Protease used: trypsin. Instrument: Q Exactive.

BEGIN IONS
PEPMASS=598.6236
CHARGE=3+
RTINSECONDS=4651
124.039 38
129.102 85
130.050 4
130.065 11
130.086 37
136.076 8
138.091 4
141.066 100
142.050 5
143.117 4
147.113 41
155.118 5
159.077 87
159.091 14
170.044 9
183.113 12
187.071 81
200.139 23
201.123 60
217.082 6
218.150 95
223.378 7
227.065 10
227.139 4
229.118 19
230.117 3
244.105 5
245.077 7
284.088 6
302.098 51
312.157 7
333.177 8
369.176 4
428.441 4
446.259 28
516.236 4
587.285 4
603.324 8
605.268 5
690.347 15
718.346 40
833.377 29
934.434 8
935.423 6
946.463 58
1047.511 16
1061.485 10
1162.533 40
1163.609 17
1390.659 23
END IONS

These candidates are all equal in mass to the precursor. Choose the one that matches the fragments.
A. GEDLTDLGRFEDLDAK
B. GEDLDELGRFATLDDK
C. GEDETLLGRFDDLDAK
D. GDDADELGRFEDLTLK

Candidate A, GEDLTDLGRFEDLDAK.

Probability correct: 99%
Fragment matches: y1-H2O at 129.102, y1-NH3 at 130.086, y1 at 147.113, a2 at 159.077, b2 at 187.071, y2-H2O at 200.139, y2-NH3 at 201.123, internal TD at 217.082, y2 at 218.150, internal ED-H2O at 227.065, internal DL at 229.118, internal ED at 245.077, b3-H2O at 284.088, b3 at 302.098, y3 at 333.177, y4 at 446.259, y12++ at 690.347, y10 at 1163.609